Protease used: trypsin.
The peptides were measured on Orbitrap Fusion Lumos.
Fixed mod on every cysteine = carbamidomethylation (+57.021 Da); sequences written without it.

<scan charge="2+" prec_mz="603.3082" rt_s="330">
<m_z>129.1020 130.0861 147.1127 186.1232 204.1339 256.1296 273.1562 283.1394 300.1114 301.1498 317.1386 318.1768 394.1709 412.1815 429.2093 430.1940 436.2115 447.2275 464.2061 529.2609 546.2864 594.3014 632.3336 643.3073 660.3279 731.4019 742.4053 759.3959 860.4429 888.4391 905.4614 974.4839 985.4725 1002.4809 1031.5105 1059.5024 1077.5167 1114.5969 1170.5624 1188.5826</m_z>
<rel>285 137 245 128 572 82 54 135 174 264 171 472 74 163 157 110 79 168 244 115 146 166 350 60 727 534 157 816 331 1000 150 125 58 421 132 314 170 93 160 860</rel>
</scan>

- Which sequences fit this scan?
  CRFPVVENGK, 99%

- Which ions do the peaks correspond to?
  [(888.4391, "b7"), (759.3959, "b6"), (660.3279, "b5"), (204.1339, "y2"), (731.4019, "a6"), (318.1768, "y3"), (1002.4809, "b8"), (632.3336, "a5"), (860.4429, "a7"), (1059.5024, "b9"), (129.1020, "y1-18"), (301.1498, "y3-17"), (147.1127, "y1"), (464.2061, "b3"), (300.1114, "b2-17"), (317.1386, "b2"), (594.3014, "parent-18(2+)"), (742.4053, "y7"), (429.2093, "y4-18"), (546.2864, "y5"), (130.0861, "y1-17"), (1031.5105, "a9"), (186.1232, "y2-18"), (974.4839, "a8"), (529.2609, "y5-17"), (430.1940, "y4-17"), (436.2115, "a3"), (643.3073, "b5-17")]